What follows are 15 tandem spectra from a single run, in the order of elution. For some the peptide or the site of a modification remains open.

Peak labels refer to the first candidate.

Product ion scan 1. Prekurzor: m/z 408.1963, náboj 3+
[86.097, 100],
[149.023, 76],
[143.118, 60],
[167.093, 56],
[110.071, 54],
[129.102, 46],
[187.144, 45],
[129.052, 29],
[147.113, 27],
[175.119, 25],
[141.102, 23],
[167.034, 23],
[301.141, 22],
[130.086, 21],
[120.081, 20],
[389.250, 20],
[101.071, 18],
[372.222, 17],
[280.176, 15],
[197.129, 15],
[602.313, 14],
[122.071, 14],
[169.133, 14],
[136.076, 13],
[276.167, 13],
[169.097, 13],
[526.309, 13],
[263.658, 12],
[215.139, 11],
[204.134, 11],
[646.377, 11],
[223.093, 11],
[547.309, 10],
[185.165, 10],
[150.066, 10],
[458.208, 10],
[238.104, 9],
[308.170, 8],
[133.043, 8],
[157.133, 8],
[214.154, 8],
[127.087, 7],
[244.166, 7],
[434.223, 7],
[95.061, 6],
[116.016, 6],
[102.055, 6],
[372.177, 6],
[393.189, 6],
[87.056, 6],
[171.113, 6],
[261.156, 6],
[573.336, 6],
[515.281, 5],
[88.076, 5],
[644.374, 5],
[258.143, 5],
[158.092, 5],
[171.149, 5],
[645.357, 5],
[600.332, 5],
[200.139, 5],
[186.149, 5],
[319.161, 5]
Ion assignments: y1 (175.12) | y2 (276.17) | y3 (389.25) | y4 (526.31) | y4 2+ (263.66) | y8 2+ (458.21) | b2 (308.17) | y1-NH3 (158.09) | y3-NH3 (372.22) | a1 (167.09) | a2 (280.18) | Imm-L/I (86.10) | Imm-H (110.07) | Imm-C(cam) (133.04)
ID: [Carbamidomethyl]-HIGDGC[Carbamidomethyl]HLTR 0.45; or H[Carbamidomethyl]IGDGC[Carbamidomethyl]HLTR 0.20

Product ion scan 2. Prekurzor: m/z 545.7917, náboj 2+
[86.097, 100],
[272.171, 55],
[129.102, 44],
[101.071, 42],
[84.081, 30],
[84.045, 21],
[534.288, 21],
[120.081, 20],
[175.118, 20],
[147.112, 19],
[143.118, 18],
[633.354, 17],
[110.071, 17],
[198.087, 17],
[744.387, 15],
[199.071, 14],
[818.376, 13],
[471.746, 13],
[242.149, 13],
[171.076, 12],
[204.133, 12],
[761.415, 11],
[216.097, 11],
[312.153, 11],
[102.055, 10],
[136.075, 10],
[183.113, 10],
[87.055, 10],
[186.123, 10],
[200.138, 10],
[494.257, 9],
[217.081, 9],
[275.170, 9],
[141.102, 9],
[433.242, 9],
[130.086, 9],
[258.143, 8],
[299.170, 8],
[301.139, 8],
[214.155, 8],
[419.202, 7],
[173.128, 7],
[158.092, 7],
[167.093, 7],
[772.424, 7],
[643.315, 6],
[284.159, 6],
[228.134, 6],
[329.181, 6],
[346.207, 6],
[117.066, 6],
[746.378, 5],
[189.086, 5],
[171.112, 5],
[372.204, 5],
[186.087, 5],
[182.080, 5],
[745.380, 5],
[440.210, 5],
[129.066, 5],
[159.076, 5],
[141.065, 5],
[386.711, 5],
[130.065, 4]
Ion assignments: y1 (147.11) | y2 (275.17) | y3 (346.21) | y4 (433.24) | y5 (534.29) | y6 (633.35) | y7 (761.42) | b2 (217.08) | y1-H2O (129.10) | y1-NH3 (130.09) | y2-NH3 (258.14) | y3-NH3 (329.18) | y7-NH3 (744.39) | y7-H2O 2+ (372.20) | b2-H2O (199.07) | b3-H2O (312.15) | b4-H2O (440.21) | a1 (102.06) | a2 (189.09) | Imm-E-H2O (84.05) | Imm-K-NH3 (84.08) | Imm-L/I (86.10) | Imm-Q (101.07)
ID: ESIQVTSAQK 0.99
Modifications: none
Molecular formula: C45H79N13O18

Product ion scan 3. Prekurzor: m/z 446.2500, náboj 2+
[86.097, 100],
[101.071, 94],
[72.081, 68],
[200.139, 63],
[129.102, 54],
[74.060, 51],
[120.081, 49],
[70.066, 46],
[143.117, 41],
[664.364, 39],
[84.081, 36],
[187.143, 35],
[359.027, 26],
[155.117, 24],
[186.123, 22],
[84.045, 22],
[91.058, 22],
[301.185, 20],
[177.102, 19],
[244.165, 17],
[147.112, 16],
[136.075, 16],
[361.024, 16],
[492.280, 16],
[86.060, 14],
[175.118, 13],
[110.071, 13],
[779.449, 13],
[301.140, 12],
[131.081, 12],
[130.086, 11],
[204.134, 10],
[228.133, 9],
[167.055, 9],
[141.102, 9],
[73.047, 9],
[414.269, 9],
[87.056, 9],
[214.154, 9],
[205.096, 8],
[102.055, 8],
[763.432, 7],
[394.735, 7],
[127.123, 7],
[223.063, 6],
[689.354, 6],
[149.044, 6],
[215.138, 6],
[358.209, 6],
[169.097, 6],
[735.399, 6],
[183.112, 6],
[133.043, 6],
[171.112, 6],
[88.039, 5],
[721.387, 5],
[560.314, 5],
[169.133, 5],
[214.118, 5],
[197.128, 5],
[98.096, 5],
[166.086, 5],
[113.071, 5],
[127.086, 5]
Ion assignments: y1 (147.11) | y2 (244.17) | y3 (301.19) | y4 (414.27) | y6 (664.36) | y7 (763.43) | b2 (228.13) | y1-H2O (129.10) | y1-NH3 (130.09) | a1 (101.07) | a2 (200.14) | internal LG-CO (143.12) | internal LG (171.11) | Imm-P (70.07) | Imm-V (72.08) | Imm-K-NH3 (84.08) | Imm-L/I (86.10) | Imm-Y (136.08)
ID: [Carbamidomethyl]-AVSYLGPK 0.70

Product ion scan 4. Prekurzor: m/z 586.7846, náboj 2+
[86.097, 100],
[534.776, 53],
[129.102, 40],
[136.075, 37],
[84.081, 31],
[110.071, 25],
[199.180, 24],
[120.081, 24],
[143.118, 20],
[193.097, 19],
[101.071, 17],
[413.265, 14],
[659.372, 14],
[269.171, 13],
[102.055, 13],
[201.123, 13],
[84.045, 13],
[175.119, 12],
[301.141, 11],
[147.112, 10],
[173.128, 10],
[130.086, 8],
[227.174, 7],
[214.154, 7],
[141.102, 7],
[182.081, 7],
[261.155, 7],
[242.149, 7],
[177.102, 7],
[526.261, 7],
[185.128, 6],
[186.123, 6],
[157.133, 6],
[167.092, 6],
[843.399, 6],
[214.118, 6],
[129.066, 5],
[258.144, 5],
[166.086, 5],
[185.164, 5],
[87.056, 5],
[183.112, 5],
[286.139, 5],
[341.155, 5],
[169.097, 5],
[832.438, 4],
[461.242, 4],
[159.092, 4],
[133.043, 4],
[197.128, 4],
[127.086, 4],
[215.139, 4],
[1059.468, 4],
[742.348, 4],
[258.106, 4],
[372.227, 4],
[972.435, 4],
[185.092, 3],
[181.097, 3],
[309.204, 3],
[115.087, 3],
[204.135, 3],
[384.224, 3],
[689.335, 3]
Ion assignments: y1 (175.12) | y5 (742.35) | y6 (843.40) | y7 (972.44) | y8 (1059.47) | b2 (201.12) | b2-H2O (183.11) | a2 (173.13) | Imm-E-H2O (84.05) | Imm-L/I (86.10) | Imm-Q (101.07) | Imm-E (102.06) | Imm-F (120.08) | Imm-Y (136.08)
ID: LSETYQEFR 0.65

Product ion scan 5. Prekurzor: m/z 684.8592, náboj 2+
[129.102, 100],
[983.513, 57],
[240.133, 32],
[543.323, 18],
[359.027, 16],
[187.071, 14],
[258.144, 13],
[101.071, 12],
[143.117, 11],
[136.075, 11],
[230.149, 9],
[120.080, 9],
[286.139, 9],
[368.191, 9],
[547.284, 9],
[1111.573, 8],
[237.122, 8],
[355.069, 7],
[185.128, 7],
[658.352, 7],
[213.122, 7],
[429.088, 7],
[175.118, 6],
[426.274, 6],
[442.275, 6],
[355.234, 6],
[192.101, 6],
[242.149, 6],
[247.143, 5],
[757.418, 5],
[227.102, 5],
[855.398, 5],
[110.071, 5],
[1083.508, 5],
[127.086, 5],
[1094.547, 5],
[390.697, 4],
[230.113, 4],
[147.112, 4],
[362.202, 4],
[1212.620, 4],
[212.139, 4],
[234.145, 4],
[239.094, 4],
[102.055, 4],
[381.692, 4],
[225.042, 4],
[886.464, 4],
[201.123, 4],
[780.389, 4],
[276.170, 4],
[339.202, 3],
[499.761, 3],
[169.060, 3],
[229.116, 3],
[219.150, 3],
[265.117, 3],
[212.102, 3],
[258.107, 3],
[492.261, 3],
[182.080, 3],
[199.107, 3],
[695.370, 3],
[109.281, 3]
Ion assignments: y1 (175.12) | y4 (442.28) | y5 (543.32) | y6 (658.35) | y7 (757.42) | y8 (886.46) | y9 (983.51) | y9 2+ (492.26) | y10 (1111.57) | y11 (1212.62) | b2 (258.14) | y10-NH3 (1094.55) | y10-H2O 2+ (547.28) | b2-H2O (240.13) | b3-H2O (368.19) | a1 (129.10) | a2 (230.15) | internal TP (199.11) | internal EV-CO (201.12) | internal TQ-H2O (212.10) | internal PE (227.10) | internal EV (229.12) | internal TQ (230.11) | Imm-Q (101.07) | Imm-E (102.06)
ID: [Carbamidomethyl]-VTQPEVDTPLGR 0.85
Modifications: carbamidomethylation on the N-terminus
Molecular formula: C58H97N17O21

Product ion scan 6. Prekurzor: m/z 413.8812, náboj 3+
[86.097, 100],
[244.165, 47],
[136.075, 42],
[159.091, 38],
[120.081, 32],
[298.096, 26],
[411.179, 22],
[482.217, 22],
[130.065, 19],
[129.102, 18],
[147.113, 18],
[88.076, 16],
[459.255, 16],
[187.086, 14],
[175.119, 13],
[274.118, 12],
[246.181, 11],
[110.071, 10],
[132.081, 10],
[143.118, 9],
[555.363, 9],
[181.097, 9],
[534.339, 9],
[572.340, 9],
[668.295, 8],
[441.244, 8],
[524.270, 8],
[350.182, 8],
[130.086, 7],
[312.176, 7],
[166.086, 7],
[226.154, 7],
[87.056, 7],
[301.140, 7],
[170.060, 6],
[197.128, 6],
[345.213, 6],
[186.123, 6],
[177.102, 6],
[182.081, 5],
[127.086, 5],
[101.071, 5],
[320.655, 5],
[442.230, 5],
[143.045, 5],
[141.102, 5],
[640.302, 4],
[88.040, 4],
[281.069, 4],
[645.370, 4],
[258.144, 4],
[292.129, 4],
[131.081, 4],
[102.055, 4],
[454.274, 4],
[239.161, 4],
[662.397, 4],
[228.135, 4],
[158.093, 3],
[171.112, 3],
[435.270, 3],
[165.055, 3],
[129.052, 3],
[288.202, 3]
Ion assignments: y1 (147.11) | y2 (244.17) | y3 (345.21) | y4 (459.26) | y5 (572.34) | b2 (298.10) | b3 (411.18) | b4 (482.22) | b5 (668.30) | y1-H2O (129.10) | y1-NH3 (130.09) | y2-H2O (226.15) | y4-H2O (441.24) | y4-NH3 (442.23) | a5 (640.30) | internal IN (228.14) | Imm-L/I (86.10) | Imm-N (87.06) | Imm-H (110.07) | Imm-W (159.09)
ID: C[Carbamidomethyl]HLAWINTPK 0.99
Modifications: carbamidomethylation on C1
Molecular formula: C56H86N16O14S

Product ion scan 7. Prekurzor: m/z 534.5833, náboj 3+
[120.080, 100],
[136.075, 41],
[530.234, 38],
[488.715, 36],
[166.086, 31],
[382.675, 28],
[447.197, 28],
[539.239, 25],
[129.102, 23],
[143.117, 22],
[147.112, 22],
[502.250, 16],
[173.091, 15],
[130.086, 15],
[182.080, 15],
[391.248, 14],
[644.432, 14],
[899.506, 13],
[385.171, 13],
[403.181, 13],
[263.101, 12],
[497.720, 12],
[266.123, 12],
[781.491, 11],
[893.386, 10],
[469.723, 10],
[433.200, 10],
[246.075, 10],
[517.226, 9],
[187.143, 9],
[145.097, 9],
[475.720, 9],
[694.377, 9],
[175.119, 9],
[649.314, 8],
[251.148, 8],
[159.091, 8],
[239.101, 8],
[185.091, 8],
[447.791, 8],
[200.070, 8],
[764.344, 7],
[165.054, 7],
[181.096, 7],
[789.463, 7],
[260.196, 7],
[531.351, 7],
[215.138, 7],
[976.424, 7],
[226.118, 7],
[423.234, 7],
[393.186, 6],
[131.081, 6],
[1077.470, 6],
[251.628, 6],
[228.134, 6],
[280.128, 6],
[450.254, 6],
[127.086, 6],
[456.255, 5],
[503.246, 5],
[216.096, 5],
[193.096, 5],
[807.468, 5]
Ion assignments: y1 (166.09) | y2 (280.13) | b2 (266.12) | b3 (403.18) | b4 (502.25) | b4 2+ (251.63) | b5 (649.31) | b6 (764.34) | b6 2+ (382.68) | b7 (893.39) | b7 2+ (447.20) | b8 2+ (497.72) | y2-NH3 (263.10) | b3-H2O (385.17) | b8-H2O (976.42) | b8-H2O 2+ (488.72) | b9-H2O (1077.47) | b9-H2O 2+ (539.24) | internal TL-CO (187.14) | internal TL (215.14) | internal LN (228.13) | Imm-F (120.08)
ID: HQHVFDETTLNNF 0.99
Modifications: none
Molecular formula: C71H100N20O23

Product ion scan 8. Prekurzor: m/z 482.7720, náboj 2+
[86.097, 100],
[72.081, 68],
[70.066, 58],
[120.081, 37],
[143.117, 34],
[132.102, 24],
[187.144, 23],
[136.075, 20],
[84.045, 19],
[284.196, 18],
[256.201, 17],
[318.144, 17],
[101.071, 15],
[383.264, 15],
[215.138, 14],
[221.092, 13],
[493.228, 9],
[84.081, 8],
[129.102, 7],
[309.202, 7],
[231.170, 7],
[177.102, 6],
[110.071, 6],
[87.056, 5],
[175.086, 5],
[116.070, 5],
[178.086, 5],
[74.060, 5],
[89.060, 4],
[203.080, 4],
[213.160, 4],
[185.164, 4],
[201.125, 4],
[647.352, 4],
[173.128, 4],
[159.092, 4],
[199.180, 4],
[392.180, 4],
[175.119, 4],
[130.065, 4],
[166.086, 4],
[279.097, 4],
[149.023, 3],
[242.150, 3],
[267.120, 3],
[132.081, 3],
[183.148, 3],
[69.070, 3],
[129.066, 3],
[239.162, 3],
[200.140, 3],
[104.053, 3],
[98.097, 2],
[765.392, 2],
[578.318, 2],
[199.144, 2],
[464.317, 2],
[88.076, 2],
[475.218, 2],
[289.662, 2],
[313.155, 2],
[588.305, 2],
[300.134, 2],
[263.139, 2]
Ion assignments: y1 (132.10) | y2 (231.17) | b2 (215.14) | b4 (493.23) | y2-H2O (213.16) | b4-H2O (475.22) | b5-H2O (588.31) | a1 (74.06) | a2 (187.14) | internal IQ (242.15) | internal YD (279.10) | internal LYD (392.18) | Imm-V (72.08) | Imm-Q-NH3 (84.05) | Imm-L/I (86.10) | Imm-Q (101.07) | Imm-Y (136.08)
ID: TLYDIQVL 0.55

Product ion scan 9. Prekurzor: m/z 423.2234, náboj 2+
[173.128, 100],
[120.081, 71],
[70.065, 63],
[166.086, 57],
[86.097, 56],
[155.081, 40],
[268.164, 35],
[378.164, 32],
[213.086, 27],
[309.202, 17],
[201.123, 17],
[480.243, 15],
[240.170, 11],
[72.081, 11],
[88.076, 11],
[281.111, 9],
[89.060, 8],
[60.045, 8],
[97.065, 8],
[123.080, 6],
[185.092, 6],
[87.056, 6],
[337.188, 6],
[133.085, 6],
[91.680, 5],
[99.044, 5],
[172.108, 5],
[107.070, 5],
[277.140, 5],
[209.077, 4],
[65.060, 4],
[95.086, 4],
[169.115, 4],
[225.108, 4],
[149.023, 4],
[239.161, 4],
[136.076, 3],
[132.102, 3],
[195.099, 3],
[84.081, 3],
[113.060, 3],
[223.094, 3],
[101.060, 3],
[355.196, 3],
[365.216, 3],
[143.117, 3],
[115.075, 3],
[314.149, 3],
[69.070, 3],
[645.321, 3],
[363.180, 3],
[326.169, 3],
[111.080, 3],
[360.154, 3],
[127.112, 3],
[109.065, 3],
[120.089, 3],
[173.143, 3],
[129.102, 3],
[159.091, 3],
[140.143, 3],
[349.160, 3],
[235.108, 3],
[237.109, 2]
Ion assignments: y1 (166.09) | y2 (281.11) | y3 (378.16) | y6 (645.32) | b2 (201.12) | b4 (355.20) | y3-H2O (360.15) | b4-H2O (337.19) | a1 (60.05) | a2 (173.13) | internal PG (155.08) | internal PD-CO (185.09) | internal PD (213.09) | internal LPG (268.16) | internal LPD (326.17) | internal PGLP (365.22) | internal PGLPD (480.24) | Imm-P (70.07) | Imm-L/I (86.10) | Imm-F (120.08)
ID: SLPGLPDF 0.95
Modifications: none
Molecular formula: C40H60N8O12

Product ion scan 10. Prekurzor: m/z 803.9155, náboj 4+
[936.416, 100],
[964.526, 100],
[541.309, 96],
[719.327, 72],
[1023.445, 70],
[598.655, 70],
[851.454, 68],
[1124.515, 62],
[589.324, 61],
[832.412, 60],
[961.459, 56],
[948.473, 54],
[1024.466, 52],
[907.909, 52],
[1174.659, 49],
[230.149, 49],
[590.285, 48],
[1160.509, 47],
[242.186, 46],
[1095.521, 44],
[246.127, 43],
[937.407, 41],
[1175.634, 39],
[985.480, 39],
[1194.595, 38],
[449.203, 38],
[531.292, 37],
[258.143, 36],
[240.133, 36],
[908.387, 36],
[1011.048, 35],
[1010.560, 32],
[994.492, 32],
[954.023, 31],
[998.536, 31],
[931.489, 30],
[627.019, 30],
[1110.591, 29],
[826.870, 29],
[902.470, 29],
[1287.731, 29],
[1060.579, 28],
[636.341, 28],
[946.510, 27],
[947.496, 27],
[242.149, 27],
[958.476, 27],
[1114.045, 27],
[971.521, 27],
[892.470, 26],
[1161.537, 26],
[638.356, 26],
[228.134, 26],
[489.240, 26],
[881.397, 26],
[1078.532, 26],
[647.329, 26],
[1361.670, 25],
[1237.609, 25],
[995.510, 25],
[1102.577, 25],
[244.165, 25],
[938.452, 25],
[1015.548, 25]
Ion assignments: y7 (936.42) | y8 (1023.45) | y9 (1160.51) | y14 2+ (907.91) | y17 3+ (719.33) | b2 (242.19)
ID: IKQGLGLKFAELVYTGFWHSPEC[Carbamidomethyl]EFVR via the M+1 peak 0.60

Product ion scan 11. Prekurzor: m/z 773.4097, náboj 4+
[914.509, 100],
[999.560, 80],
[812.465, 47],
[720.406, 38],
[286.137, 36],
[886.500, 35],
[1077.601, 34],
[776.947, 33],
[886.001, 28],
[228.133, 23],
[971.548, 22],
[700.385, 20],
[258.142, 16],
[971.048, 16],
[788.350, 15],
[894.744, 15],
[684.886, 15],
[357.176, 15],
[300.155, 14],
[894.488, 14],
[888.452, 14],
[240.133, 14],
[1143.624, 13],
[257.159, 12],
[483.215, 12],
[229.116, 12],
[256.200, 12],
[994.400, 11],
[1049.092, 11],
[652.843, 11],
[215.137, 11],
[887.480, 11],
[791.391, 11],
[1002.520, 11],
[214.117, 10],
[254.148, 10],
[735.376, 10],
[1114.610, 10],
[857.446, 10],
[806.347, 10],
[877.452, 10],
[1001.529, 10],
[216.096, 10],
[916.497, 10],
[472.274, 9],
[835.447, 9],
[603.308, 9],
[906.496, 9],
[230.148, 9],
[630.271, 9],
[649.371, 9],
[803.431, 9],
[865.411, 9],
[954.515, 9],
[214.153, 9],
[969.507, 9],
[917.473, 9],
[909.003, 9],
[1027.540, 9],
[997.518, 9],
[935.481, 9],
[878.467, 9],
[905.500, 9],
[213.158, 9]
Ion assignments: y6 (700.39) | y12 2+ (649.37) | y13 2+ (684.89) | y14 2+ (720.41) | y15 2+ (776.95) | y16 2+ (812.47) | y17 2+ (886.00) | y18 2+ (914.51) | y19 2+ (971.05) | y20 2+ (999.56) | y21 2+ (1049.09) | y22 2+ (1077.60) | b2 (286.14) | b3 (357.18) | y9-NH3 (997.52) | y18-H2O 2+ (905.50) | b5-H2O (483.22) | b8-H2O (788.35) | a2 (258.14) | internal LV (213.16) | internal GVG (214.12) | internal AGS (216.10) | internal GLG (228.13) | y17 2+ isotope (886.50) | y19 2+ isotope (971.55)
ID: [Carbamidomethyl]-LDAGSFGTMGVGLGFAIAAALVAKDRSPGQR 0.30

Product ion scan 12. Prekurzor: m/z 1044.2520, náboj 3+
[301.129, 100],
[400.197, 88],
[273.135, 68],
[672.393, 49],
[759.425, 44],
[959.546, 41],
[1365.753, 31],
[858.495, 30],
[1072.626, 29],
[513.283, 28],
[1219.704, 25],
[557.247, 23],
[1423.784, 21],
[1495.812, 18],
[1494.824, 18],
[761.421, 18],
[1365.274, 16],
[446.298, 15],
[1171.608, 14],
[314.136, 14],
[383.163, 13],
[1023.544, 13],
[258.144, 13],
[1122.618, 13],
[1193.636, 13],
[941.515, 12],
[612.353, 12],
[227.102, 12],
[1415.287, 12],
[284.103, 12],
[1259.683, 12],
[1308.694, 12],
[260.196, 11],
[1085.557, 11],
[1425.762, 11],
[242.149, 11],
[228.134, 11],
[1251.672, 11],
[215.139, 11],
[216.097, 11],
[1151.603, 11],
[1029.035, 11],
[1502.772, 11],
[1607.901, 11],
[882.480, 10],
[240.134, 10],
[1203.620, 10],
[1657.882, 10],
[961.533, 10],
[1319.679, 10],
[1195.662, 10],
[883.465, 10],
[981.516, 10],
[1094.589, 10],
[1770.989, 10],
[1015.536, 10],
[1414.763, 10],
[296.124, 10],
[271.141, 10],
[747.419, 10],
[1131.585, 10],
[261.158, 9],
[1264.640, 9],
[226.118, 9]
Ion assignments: y2 (260.20) | y4 (446.30) | y6 (672.39) | y7 (759.43) | y8 (858.50) | y9 (959.55) | y10 (1072.63) | y11 (1219.70) | y13 (1423.78) | y14 (1494.82) | y15 (1607.90) | y16 (1770.99) | y24 2+ (1365.27) | b2 (301.13) | b3 (400.20) | b4 (513.28) | b5 (612.35) | b12 2+ (761.42) | b17 2+ (1029.04) | y4-NH3 2+ (215.14) | y9-H2O (941.52) | b2-NH3 (284.10) | a2 (273.14) | internal PE (227.10) | internal EK-H2O (240.13) | internal IAG (242.15) | internal EK (258.14) | internal FL (261.16) | internal SPE-H2O (296.12) | internal SPE (314.14)
ID: NWVLVEKARVYYIAGFFLTVSPESVLK via the M+2 peak 0.99
Modifications: none
Molecular formula: C151H230N34O38

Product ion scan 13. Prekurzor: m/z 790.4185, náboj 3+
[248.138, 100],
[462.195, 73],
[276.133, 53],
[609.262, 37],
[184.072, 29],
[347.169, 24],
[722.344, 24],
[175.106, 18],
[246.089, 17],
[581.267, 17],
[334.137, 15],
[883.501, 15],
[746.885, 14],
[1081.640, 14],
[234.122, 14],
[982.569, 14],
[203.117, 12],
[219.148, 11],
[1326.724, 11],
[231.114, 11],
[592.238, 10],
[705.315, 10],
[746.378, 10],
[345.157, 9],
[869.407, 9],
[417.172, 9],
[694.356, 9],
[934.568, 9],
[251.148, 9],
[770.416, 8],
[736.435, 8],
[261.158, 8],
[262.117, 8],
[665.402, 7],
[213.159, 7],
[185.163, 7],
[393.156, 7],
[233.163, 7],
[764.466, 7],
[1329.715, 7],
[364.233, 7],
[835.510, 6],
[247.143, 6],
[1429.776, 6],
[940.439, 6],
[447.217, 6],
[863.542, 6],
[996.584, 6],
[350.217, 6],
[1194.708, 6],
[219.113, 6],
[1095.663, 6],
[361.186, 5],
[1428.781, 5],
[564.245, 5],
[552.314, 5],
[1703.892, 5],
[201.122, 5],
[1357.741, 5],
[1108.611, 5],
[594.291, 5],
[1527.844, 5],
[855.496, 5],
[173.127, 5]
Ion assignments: y2 (175.11) | y13 (1429.78) | b2 (276.13) | b3 (347.17) | b4 (462.20) | b5 (609.26) | b6 (722.34) | b7 (869.41) | b8 (940.44) | b13 2+ (746.38) | b15 (1703.89) | a2 (248.14) | a5 (581.27) | internal LV-CO (185.16) | internal VM-CO (203.12) | internal LV (213.16) | internal FA (219.11) | internal FV-CO (219.15) | internal VM (231.11) | internal FL-CO (233.16) | internal NF-CO (234.12) | internal MN (246.09) | internal FV (247.14) | internal LH (251.15) | internal FL (261.16) | internal NF (262.12) | internal FAD (334.14) | internal VMN (345.16) | internal HLV (350.22) | internal NFV (361.19) | internal ILH (364.23) | internal MNF (393.16) | internal ADFL (447.22) | b13 2+ isotope (746.89)
ID: [Carbamidomethyl]-AFADFLFASTILHLVVMNFVG 0.75

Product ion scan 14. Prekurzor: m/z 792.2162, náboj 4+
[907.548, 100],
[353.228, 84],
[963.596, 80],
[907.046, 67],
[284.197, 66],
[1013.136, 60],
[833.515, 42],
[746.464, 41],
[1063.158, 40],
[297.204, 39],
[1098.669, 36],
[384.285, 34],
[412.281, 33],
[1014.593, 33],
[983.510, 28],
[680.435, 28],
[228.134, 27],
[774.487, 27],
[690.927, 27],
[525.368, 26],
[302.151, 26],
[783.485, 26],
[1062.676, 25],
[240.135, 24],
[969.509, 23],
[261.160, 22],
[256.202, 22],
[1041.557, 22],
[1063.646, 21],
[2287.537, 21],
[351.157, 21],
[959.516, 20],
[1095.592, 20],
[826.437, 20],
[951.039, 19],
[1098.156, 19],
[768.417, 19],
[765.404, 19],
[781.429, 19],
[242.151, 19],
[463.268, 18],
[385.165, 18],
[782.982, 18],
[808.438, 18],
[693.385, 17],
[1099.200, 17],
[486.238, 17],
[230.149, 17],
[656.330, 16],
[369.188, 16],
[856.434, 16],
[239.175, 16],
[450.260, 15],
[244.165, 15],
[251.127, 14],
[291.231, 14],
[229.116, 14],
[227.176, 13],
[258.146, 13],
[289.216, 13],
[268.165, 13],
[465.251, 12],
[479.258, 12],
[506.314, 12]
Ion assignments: y5 (680.44) | y11 2+ (690.93) | y13 2+ (782.98) | y14 2+ (833.52) | y15 2+ (907.05) | y16 2+ (963.60) | y17 2+ (1013.14) | y18 2+ (1062.68) | y19 2+ (1098.16) | b3 (284.20) | b9 (969.51) | y13-NH3 2+ (774.49) | b8-H2O (765.40) | a3 (256.20) | internal DLVH (465.25) | internal DLWA (486.24) | y13 2+ isotope (783.49) | y15 2+ isotope (907.55)
ID: GLLVGDDLWAVVIFTAIFLLLVDLVHRR via the M+2 peak 0.90
Modifications: none
Molecular formula: C152H243N37O36

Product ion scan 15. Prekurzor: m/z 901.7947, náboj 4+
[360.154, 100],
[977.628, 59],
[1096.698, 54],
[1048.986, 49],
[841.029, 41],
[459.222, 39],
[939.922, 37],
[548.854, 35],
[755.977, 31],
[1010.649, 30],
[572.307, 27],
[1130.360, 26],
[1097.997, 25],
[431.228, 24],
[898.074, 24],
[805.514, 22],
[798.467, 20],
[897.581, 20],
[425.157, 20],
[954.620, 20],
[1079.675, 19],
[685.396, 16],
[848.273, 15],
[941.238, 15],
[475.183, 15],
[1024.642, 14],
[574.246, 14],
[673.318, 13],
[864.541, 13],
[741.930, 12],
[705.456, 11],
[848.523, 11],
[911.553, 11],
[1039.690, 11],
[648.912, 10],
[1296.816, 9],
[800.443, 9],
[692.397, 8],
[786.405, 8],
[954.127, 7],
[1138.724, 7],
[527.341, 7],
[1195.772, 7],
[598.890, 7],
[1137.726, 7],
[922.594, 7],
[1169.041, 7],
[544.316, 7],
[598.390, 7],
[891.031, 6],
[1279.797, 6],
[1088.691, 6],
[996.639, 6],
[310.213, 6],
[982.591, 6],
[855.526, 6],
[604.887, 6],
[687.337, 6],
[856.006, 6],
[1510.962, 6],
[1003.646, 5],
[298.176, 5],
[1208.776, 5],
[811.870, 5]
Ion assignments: y4 (527.34) | y9 (1096.70) | y9 2+ (548.85) | y10 (1195.77) | y10 2+ (598.39) | y11 (1296.82) | y11 2+ (648.91) | y12 2+ (705.46) | y13 (1510.96) | y13 2+ (755.98) | y14 2+ (805.51) | y15 2+ (841.03) | y16 2+ (897.58) | y17 2+ (954.13) | y18 2+ (1003.65) | y20 2+ (1088.69) | y23 3+ (864.54) | y25 3+ (939.92) | y26 3+ (977.63) | y27 3+ (1010.65) | y28 3+ (1048.99) | y29 3+ (1098.00) | y30 3+ (1130.36) | b4 (459.22) | b5 (574.25) | b6 (673.32) | b7 (786.41) | y9-NH3 (1079.68) | y11-NH3 (1279.80) | a4 (431.23) | internal TVP (298.18) | internal VPI (310.21) | internal DPF (360.15) | internal DPFD (475.18) | internal PFDVL (572.31) | internal PFDVLI (685.40) | y10 2+ isotope (598.89) | y17 2+ isotope (954.62)
ID: VDPFDVLILC[Carbamidomethyl]VRVAVLIAVTLTVPIVLFPVRR via the M+1 peak 0.99
Modifications: carbamidomethylation on C10
Molecular formula: C171H288N42O40S

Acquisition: Sample conditions: material: liver. Proteins were cut into peptides with trypsin. The data were collected using HCD fragmentation.